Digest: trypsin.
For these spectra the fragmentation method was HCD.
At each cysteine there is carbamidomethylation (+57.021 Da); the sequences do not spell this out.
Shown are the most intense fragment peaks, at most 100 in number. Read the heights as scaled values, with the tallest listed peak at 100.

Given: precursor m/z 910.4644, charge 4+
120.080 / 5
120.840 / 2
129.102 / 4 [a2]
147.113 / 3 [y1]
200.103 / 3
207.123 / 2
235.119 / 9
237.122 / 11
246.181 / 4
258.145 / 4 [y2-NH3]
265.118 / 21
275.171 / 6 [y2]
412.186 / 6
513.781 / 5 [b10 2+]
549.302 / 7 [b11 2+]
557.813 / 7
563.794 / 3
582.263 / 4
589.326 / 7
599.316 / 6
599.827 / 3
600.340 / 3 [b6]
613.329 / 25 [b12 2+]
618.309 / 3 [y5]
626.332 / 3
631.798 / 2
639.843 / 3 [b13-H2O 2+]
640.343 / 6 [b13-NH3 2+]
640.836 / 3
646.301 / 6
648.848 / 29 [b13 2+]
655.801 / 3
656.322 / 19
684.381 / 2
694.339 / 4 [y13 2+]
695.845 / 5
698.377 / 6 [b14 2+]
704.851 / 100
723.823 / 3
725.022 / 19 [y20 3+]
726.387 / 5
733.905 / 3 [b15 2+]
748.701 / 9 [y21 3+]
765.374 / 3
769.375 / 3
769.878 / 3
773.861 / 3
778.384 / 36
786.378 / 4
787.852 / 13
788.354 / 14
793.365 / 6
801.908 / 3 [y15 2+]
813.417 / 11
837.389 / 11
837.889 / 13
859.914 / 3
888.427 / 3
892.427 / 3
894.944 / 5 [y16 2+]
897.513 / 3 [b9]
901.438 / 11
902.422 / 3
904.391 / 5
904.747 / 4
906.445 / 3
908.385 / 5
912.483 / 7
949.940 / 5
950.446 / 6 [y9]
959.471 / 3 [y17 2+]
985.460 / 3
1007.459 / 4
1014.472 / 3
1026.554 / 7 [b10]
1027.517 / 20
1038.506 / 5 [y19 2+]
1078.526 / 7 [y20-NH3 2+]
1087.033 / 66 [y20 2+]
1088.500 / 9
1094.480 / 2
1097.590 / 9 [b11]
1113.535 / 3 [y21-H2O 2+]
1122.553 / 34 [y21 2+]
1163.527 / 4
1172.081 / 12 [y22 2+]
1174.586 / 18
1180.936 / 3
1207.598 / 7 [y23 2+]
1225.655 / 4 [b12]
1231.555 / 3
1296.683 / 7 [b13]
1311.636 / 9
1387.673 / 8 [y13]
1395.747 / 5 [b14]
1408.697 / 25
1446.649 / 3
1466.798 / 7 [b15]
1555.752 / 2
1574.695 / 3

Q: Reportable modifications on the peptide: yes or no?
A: No modifications to list.

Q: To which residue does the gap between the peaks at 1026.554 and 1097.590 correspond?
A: Here the gap is 71.036, a match for alanine (A) with its residue mass of 71.037.

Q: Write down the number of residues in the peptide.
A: It has 35 residues.

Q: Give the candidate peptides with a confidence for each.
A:
1. VGSSLRPSLEAQAVAPSAEWSKPPRSSSSAVEDQK: very strong
Another precursor seems to contribute: TYFPHFDVSHGSAQVK (2+), giving y2 246.18, b2 265.12, b3 412.19, y6 589.33, b5 646.30, y7 726.39, b6 793.37, y8 813.42, y9 912.48, b8 1007.46, y10 1027.52, y11 1174.59, b10 1231.56, y12 1311.64, y13 1408.70, b13 1446.65, b14 1574.70